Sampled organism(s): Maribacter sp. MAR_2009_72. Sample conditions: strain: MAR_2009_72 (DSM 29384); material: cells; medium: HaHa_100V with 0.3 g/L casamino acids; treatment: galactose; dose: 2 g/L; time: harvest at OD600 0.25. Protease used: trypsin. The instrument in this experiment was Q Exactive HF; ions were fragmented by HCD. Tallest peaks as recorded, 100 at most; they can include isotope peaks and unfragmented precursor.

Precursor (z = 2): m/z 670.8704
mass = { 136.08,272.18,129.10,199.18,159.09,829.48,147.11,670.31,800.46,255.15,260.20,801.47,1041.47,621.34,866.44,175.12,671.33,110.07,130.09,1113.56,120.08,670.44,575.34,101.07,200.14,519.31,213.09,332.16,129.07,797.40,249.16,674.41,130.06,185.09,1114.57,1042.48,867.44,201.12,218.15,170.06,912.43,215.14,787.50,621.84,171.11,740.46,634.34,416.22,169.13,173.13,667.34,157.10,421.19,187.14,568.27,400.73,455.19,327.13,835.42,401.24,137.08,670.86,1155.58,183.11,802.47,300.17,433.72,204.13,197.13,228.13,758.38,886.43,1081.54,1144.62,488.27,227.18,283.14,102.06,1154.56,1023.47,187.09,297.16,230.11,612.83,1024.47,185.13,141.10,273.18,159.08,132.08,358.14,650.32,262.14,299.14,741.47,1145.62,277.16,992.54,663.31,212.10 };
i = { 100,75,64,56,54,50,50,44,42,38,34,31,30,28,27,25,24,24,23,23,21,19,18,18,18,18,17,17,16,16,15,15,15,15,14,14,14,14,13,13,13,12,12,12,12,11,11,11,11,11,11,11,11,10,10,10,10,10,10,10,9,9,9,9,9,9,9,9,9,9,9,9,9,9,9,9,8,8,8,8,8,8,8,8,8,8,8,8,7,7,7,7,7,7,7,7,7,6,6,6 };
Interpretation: VPDNQLVSIDLK
Assignment confidence: high, 90%
Formula: C59H101N15O20; Calculated mass: 1339.7347 Da; Mass error: -6.3 ppm; Matched intensity: 20%; Observed mass: 1339.726 Da; Stretches of unproven order: D3-Q5, S8-D10
Ions assigned:
ion	m/z
imm(Q)	101.07
y1-18	129.10
y1-17	130.09
y1	147.11
a2	169.13
b2	197.13
y2	260.20
y5	575.34
y11-17^2	612.83
y11^2	621.34
b6-17	650.32
b6	667.34
y6	674.41
y7	787.50
b8-18	835.42
b10	1081.54
y10	1144.62
y10 isotope	1145.62